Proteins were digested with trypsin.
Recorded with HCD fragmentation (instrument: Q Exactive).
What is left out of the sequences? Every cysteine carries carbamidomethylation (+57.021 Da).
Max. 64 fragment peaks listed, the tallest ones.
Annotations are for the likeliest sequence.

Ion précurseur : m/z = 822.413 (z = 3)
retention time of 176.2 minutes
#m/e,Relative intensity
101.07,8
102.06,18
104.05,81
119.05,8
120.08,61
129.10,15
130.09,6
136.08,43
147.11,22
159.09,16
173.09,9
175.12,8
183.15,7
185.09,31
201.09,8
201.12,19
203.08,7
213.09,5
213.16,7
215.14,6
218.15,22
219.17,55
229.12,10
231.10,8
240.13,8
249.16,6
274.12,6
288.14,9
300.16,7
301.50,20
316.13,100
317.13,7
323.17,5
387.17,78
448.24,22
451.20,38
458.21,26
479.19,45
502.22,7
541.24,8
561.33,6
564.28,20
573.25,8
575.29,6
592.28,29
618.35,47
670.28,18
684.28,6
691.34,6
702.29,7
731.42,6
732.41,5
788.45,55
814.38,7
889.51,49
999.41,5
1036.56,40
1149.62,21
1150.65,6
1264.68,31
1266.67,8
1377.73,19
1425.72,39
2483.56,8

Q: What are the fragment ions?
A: 102.06 -> immonium E | 104.05 -> immonium M | 120.08 -> immonium F | 129.10 -> y_1-H2O | 130.09 -> y_1-NH3 | 147.11 -> y_1 | 173.09 -> int. AT | 185.09 -> b_2 | 201.09 -> int. EA | 201.12 -> y_2-NH3 | 203.08 -> int. AM | 213.09 -> int. TE-H2O | 215.14 -> int. LT | 218.15 -> y_2 | 229.12 -> int. LD | 231.10 -> int. TE | 274.12 -> int. AMA | 288.14 -> a_3 | 300.16 -> int. ALD | 316.13 -> b_3 | 387.17 -> b_4 | 448.24 -> y_4 | 458.21 -> b_5 | 541.24 -> b_6-H2O | 561.33 -> y_5 | 618.35 -> y_6 | 670.28 -> b_7-H2O | 731.42 -> y_7 | 788.45 -> y_8 | 889.51 -> y_9 | 999.41 -> b_10-H2O | 1036.56 -> y_10 | 1264.68 -> y_12

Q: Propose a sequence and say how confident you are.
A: [Acetyl]-AAMAATEEAEALDLFTGIGLTEAK (99%)

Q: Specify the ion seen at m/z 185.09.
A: The peak at m/z 185.09 is assigned to b_2, which represents the first 2 residues (AA), charge 1+.

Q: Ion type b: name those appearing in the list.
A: b2, b3, b4 and b5.

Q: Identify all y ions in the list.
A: y1, y2, y4, y5, y6, y7, y8, y9, y10 and y12.